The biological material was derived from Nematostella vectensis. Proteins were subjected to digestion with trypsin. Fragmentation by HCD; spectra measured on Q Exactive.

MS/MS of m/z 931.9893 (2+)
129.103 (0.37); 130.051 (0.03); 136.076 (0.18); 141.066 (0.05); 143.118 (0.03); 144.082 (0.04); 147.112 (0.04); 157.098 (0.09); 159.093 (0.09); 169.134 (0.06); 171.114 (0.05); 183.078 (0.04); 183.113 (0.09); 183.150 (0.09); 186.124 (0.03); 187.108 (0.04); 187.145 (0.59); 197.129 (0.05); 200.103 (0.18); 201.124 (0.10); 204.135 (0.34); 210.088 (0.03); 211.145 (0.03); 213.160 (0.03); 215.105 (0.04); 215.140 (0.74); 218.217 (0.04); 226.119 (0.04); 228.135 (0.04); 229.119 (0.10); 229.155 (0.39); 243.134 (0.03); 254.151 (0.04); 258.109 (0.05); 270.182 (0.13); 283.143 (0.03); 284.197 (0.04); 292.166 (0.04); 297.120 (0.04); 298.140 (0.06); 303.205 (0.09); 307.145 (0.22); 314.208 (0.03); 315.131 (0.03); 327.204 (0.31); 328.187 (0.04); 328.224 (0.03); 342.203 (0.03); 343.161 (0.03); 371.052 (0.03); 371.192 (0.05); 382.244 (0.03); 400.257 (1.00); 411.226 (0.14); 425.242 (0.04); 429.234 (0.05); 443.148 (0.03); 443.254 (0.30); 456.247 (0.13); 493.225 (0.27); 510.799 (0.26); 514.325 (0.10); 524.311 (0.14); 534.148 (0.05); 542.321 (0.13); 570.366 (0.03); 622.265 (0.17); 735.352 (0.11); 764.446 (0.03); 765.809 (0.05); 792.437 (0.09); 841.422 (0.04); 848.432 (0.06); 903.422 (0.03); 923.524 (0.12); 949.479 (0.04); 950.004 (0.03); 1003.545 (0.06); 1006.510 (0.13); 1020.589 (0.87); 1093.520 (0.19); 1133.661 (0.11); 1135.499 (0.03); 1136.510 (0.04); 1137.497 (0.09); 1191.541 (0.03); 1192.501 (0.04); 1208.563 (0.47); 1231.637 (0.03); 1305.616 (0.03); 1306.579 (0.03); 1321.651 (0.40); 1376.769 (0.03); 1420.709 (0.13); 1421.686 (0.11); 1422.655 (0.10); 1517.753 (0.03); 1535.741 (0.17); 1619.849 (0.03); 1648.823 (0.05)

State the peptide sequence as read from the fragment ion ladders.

Precursor (2+) at m/z 931.9893: neutral mass 1861.964 Da.

Take water plus a proton (19.018) as the start and read the y series from the C-terminus:
y1 147.112: +128.094 = K
y2 307.145: +160.033 = C(+57.02)
y3 493.225: +186.080 = W
y4 622.265: +129.040 = E
y5 735.352: +113.087 = L/I
y6 848.432: +113.080 = L/I
y7 949.479: +101.047 = T
y8 1006.510: +57.031 = G
y10 1208.563: +202.053 = possibly D + S (order not shown)
y11 1321.651: +113.088 = L/I
y12 1420.709: +99.058 = V
y13 1535.741: +115.032 = D
y14 1648.823: +113.082 = L/I
Interval from the last y ion to the full peptide (MH+): 214.15 = possibly L/I + T (order not shown)

Starting from a proton (1.007), the b series reads from the N-terminus:
b2 215.140: +214.133 = possibly L/I + T (order not shown)
b3 328.224: +113.084 = L/I
b4 443.254: +115.030 = D
b5 542.321: +99.067 = V

Together the steps give [214.133 Da]LDVL[202.053 Da]GTLLEWC(cam)K, with each open stretch written as its mass. Read L as L or I.

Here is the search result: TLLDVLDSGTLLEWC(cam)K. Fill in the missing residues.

214.133: TL, 214.132 by calculation
202.053: DS, 202.059 by calculation
Calculated mass 1861.950 Da; observed 1861.964 Da.

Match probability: 99%
Fragment matches: y1 147.112, y2 307.145, y3 493.225, y4 622.265, y5 735.352, y6 848.432, y7 949.479, y8 1006.510, y9 1093.520, y10 1208.563, y11 1321.651, y12 1420.709, y13 1535.741, y14 1648.823, b2 215.140, b3 328.224, b4 443.254, b5 542.321, y1-H2O 129.103, y10-NH3 1191.541, y13-H2O 1517.753, b2-H2O 197.129, b4-H2O 425.242, b5-H2O 524.311, a2 187.145, a5 514.325, int(LDV) 328.187, int(LLD) 342.203, imm W 159.093